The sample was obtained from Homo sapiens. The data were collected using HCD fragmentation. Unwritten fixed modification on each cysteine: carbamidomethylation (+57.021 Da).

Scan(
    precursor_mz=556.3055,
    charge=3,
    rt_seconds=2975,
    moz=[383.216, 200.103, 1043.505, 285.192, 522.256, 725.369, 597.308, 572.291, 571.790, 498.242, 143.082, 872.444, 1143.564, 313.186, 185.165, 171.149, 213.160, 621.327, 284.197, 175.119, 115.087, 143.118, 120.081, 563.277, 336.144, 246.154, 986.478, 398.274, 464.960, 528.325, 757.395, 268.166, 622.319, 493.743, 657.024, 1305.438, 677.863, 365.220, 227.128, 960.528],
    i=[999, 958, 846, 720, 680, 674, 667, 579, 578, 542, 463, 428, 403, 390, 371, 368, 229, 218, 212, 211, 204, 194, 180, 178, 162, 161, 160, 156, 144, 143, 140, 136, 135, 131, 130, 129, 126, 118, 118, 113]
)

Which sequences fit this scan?
AAGLLVVGNFQVDHAR [99%]

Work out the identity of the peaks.
115.087 a2; 120.081 Imm-F; 143.082 b2; 175.119 y1; 185.165 int(LV-CO); 200.103 b3; 213.160 int(LV); 246.154 y2; 284.197 int(GLL); 285.192 a4; 313.186 b4; 383.216 y3; 493.743 y8²⁺; 498.242 y4; 522.256 y9²⁺; 563.277 y10-NH3²⁺; 571.790 y10²⁺; 572.291 y10²⁺ iso1; 597.308 y5; 621.327 y11²⁺; 677.863 y12²⁺; 725.369 y6; 872.444 y7; 986.478 y8; 1043.505 y9

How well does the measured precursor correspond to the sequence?
A theoretical m/z of 556.3056 puts the error at -0.3 ppm.

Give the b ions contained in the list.
b2, b3 and b4.

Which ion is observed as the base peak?
m/z 383.216: y3, the last 3 residues (HAR), charge 1+.

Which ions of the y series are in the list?
y1, y2, y3, y4, y5, y6, y7, y8, y9, y10, y11 and y12.